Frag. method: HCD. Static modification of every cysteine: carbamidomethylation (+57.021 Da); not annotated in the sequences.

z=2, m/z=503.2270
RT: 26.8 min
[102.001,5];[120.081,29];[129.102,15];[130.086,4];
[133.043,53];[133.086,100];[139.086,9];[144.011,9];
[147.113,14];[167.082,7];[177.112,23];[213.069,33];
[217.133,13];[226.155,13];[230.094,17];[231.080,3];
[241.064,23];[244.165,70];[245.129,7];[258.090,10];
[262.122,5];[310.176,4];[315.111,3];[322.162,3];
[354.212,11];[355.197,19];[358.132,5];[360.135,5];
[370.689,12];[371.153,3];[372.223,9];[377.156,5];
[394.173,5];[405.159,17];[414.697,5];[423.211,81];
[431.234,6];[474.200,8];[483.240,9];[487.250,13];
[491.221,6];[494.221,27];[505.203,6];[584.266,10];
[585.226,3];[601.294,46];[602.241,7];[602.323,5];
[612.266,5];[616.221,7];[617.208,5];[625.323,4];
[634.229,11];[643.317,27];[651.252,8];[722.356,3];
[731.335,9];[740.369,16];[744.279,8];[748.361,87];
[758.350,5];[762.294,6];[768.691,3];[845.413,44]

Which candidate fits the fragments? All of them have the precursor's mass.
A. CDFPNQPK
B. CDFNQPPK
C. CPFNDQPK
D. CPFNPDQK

Best fit: C
The matched b and y ions number 7 for A, 5 for B, 12 for C and 8 for D.

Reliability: very strong
Fragment ions:
  147.11 y(1)
  244.17 y(2)
  372.22 y(3)
  487.25 y(4)
  601.29 y(5)
  748.36 y(6)
  845.41 y(7)
  423.21 y(7)(2+)
  258.09 b(2)
  405.16 b(3)
  634.23 b(5)
  762.29 b(6)
  129.10 y(1)-H2O
  130.09 y(1)-NH3
  226.16 y(2)-H2O
  354.21 y(3)-H2O
  355.20 y(3)-NH3
  584.27 y(5)-NH3
  731.34 y(6)-NH3
  414.70 y(7)-NH3(2+)
  616.22 b(5)-H2O
  617.21 b(5)-NH3
  744.28 b(6)-H2O
  133.04 a(1)
  230.09 a(2)
  494.22 parent-H2O(2+)
  217.13 int(PF-CO)
  245.13 int(PF)
  358.13 int(NDQ)
  474.20 int(PFND)
  505.20 int(FNDQ)
  120.08 Imm-F